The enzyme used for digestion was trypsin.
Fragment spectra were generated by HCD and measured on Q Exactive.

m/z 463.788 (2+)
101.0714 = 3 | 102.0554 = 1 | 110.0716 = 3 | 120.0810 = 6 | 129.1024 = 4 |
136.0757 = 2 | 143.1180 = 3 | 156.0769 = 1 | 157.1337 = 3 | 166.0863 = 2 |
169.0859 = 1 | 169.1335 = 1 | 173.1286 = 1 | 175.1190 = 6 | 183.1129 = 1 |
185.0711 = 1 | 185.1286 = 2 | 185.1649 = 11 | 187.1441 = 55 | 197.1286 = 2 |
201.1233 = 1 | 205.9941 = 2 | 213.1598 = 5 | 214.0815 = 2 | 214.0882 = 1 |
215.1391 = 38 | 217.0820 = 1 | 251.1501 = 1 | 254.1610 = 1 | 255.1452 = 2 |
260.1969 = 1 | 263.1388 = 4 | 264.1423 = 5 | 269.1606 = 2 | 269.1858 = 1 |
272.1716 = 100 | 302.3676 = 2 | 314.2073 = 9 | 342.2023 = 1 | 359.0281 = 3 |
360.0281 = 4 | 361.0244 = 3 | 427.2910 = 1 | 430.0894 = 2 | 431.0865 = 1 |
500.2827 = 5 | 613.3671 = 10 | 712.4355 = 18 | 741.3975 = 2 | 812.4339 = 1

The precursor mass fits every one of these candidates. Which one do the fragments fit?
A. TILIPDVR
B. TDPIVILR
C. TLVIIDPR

C. The b and y ions that match come to 3 for A, 2 for B and 8 for C.

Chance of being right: 98%
Marked peaks: y1 = 175.1190 | int(LV-CO) = 185.1649 | a2 = 187.1441 | b2-H2O = 197.1286 | int(LV) = 213.1598 | b2 = 215.1391 | y2-H2O = 254.1610 | y2-NH3 = 255.1452 | y2 = 272.1716 | b3 = 314.2073 | int(IID) = 342.2023 | b4 = 427.2910 | y4 = 500.2827 | y5 = 613.3671 | y6 = 712.4355